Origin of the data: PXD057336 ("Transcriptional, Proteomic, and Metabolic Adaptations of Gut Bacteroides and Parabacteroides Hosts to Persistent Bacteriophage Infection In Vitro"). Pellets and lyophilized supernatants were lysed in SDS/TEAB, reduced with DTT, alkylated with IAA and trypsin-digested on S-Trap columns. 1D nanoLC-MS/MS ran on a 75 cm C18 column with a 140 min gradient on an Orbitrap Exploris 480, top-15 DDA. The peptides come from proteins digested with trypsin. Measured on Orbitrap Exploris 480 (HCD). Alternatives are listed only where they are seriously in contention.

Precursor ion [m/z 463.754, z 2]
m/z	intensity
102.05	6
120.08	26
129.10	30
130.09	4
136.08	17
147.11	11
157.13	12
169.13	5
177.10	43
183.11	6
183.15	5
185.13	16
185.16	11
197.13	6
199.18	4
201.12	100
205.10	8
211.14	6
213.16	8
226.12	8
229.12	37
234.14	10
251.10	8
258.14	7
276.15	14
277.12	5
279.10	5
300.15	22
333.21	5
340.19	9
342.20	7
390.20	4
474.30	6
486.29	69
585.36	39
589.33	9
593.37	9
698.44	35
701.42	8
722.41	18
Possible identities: {"GFEFLVSK": "very strong, 98%"}
Intensity explained: 26% | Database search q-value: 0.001 | Measured neutral mass: 925.493 Da
Fragment annotation: imm(E) (102.05), imm(F) (120.08), y1-H2O+ (129.10), y1-NH3+ (130.09), y1+ (147.11), a2+ (177.10), b2+ (205.10), y2+ (234.14), y3+ (333.21), y5+ (593.37), y6+ (722.41)